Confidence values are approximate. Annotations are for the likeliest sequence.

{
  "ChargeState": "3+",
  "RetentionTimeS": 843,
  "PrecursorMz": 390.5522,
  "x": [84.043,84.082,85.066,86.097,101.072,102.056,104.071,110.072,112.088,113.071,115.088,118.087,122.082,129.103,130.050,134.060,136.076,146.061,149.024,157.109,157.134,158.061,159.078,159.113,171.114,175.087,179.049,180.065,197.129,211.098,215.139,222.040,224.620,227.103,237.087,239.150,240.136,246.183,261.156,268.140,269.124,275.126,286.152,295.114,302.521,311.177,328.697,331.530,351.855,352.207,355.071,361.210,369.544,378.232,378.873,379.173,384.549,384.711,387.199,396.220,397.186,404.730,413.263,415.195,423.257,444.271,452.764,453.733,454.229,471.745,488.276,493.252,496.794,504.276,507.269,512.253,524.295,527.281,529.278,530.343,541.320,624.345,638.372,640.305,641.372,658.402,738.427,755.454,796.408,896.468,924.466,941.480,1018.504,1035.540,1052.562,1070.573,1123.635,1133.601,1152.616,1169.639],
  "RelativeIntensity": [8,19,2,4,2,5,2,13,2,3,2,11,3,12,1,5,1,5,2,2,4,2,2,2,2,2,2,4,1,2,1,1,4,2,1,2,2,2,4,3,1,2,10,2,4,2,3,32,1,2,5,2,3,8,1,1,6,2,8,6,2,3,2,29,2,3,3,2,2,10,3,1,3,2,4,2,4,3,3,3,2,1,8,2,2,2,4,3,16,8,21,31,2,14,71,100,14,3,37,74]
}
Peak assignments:
118.087	y1
246.183	y2
530.343	y4
658.402	y5
755.454	y6
378.232	y6++
507.269	y8++
286.152	b2
415.195	b3
512.253	b4
640.305	b5
796.408	b6
924.466	b7
1052.562	b8
641.372	y5-NH3
738.427	y6-NH3
268.140	b2-H2O
269.124	b2-NH3
397.186	b3-H2O
453.733	b7-H2O++
454.229	b7-NH3++
1035.540	b8-NH3
387.199	a3
896.468	a7
384.549	p-H2O+++
1169.639	p
413.263	RQK internal
541.320	QRQK internal
638.372	PQRQK internal
84.043	imm E-H2O
84.082	imm K-NH3
101.072	imm Q
102.056	imm E
112.088	imm R-NH3
Best match: REEPQRQKV
Confidence: near certain
Mods: none; Share of listed intensity explained: 47%; Backbone bonds with an ion: 8 of 8; Protein's organism: Homo sapiens; Observed mass: 1168.635 Da; Order taken from the database: none

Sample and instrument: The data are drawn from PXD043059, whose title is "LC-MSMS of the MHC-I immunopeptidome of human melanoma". Origin (species): Homo sapiens. Experimental condition: extract: MHC class I immunoprecipitated peptides. The peptides were analyzed without enzymatic digestion. Which instrument? orbitrap.